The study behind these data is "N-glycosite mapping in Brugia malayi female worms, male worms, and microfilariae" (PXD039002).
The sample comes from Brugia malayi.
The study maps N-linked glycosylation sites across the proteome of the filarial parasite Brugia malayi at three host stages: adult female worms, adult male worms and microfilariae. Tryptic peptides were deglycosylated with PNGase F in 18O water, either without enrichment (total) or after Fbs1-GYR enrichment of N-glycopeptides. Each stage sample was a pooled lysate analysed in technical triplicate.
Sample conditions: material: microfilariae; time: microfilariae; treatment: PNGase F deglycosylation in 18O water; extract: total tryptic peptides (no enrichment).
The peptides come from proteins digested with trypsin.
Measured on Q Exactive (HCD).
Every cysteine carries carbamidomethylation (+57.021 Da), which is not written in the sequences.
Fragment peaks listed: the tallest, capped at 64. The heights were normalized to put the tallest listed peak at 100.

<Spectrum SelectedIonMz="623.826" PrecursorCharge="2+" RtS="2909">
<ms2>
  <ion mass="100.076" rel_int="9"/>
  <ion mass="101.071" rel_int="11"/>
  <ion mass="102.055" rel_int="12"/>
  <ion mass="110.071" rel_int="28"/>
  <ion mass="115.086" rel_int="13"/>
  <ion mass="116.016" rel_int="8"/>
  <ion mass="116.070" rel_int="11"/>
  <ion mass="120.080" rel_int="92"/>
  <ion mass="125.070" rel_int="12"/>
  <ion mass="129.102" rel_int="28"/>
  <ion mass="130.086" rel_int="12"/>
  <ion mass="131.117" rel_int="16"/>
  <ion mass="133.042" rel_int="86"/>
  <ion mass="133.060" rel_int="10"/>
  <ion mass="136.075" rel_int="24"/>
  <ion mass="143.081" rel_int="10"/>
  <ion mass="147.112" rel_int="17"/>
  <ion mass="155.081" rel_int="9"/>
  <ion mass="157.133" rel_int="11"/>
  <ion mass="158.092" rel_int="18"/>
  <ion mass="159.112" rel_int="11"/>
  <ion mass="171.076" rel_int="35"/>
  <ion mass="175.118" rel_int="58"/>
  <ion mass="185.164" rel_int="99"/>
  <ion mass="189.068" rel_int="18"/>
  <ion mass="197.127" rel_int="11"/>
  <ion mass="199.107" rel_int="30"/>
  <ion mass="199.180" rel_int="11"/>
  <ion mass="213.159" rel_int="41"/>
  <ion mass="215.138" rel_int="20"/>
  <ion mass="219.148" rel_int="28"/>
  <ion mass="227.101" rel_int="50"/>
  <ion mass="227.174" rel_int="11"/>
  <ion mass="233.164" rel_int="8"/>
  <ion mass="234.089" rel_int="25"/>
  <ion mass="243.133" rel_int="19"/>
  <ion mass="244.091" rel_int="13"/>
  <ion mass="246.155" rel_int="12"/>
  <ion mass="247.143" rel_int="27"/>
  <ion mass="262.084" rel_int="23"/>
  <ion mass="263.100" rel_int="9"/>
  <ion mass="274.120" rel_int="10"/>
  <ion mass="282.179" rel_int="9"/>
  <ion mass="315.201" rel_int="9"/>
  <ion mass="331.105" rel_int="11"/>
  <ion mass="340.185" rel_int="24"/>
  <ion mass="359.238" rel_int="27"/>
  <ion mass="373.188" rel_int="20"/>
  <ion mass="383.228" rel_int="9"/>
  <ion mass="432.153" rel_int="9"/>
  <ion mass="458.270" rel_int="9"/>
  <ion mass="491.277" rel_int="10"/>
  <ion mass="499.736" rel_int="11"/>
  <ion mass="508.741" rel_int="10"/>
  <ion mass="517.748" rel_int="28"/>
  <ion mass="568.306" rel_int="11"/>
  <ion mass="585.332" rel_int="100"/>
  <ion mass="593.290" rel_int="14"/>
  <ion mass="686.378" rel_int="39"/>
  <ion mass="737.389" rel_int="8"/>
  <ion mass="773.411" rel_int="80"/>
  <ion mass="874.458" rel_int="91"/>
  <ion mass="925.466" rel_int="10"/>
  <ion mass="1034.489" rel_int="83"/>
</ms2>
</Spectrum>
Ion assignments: y1 at 175.118, y2 at 246.155, y3 at 359.238, y5 at 585.332, y6 at 686.378, y7 at 773.411, y8 at 874.458, y9 at 1034.489, y9²⁺ at 517.748, b2 at 213.159, b3 at 373.188, y1-NH3 at 158.092, y5-NH3 at 568.306, y9-H2O²⁺ at 508.741, a2 at 185.164, int TP at 199.107, int EL-CO at 215.138, int PE at 227.101, int CT-CO at 234.089, int EL at 243.133, int CT at 262.084, int LC at 274.120, int PEL at 340.185, immonium E at 102.055, immonium C(cam) at 133.042
Match: VLCTSTPELAR
Match probability: 0.99
Formula: C52H91N15O18S | Calculated monoisotopic mass: 1245.6387 Da | Share of listed intensity explained: 62% | Neutral mass: 1245.637 Da